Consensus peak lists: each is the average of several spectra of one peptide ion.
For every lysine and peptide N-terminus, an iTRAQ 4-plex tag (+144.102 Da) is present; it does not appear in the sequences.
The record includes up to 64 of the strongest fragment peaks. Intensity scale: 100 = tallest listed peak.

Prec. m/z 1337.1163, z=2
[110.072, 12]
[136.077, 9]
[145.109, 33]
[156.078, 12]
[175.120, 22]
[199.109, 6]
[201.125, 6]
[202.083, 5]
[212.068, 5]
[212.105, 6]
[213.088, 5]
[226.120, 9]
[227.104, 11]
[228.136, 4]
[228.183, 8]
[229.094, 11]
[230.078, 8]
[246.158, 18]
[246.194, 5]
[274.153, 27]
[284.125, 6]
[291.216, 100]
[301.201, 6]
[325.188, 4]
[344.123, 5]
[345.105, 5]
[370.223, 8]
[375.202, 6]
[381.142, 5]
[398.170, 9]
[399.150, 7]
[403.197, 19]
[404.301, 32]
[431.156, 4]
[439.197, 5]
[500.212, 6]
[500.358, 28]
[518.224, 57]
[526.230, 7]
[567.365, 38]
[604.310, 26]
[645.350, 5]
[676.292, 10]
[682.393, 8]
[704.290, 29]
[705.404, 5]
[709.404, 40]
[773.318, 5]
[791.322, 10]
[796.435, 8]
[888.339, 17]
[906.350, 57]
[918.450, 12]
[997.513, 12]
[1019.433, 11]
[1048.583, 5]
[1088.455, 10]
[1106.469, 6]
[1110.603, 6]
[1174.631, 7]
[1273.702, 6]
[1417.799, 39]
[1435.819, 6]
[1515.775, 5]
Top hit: EEDGESDLSLNDDISNNDYIK (0.99)
Mods: only the fixed ones
Elemental formula: C105[13C]6H173N27[15N]2O47
Theoretical neutral mass: 2672.2181 Da
Explained intensity: 63%
Peak assignments: 291.216 y1, 518.224 b3, 906.350 b7, 567.365 y3, 145.109 whole tag, 404.301 y2, 704.290 b5, 274.153 b1, 403.197 b2, 246.158 a1, 888.339 b7-H2O, 997.513 y7, 229.094 internal NN, 1019.433 b8, 1088.455 b9-H2O, 791.322 b6, 676.292 a5, 136.077 imm. Y, 682.393 y4, 230.078 internal ND, 796.435 y5, 201.125 internal LS, 500.212 b3-H2O, 1106.469 b9, 1110.603 y8, 375.202 a2, 202.083 internal SN, 773.318 b6-H2O, 344.123 internal NND, 345.105 internal NDD, 228.136 internal LN, 431.156 internal SNND

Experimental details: Source organism: Plasmodium falciparum. The fragments were produced by HCD.